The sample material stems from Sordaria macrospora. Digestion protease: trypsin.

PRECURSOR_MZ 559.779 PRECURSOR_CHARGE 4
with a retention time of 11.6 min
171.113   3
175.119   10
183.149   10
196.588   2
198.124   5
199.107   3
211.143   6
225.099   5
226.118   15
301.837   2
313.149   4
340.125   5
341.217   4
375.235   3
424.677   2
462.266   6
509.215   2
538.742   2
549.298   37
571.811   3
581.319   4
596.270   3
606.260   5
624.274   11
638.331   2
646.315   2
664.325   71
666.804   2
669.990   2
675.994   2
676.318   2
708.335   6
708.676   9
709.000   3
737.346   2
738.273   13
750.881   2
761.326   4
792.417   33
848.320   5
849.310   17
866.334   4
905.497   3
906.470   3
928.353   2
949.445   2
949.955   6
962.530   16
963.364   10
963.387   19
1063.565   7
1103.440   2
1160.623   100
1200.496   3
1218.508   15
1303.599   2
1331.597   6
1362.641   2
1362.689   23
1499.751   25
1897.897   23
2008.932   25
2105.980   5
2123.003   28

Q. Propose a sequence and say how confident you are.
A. LPQSSSHHSDPTGLKDSSSIR
Chance of being right: 0.99

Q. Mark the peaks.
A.
1160.623 y11
664.325 y6
549.298 y5
792.417 y7
2123.003 y20
2008.932 y19-NH3
1499.751 y14
1362.689 y13
1897.897 y18
962.530 y9
226.118 int(PQ)
624.274 int(PQSSSH)
175.119 y1
183.149 a2
1063.565 y10
1331.597 b13
462.266 y4
211.143 b2
708.335 y20³⁺
340.125 int(HSD)
198.124 int(PQ-CO)
2105.980 y20-NH3
225.099 int(SH)
313.149 int(PQS)
571.811 y11-H2O²⁺
171.113 int(GL)
199.107 int(PT)
905.497 y8
375.235 y3
646.315 y6-H2O
638.331 y12²⁺
675.994 y19³⁺
949.445 y18²⁺
1303.599 a13
737.346 b7
538.742 b10²⁺

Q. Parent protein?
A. SigF-like NTF2-like domain-containing protein (SMACR_00889, A0A8S8ZJH4), residues 24 to 44.

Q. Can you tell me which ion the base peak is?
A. m/z: 1160.623 | Ion: y11 | Description: the last 11 residues (PTGLKDSSSIR), charge 1+

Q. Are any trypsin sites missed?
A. Yes: after K15 (1 in all).

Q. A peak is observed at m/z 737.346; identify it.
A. The ion observed at m/z 737.346 is b7. It represents the first 7 residues (LPQSSSH), charge 1+.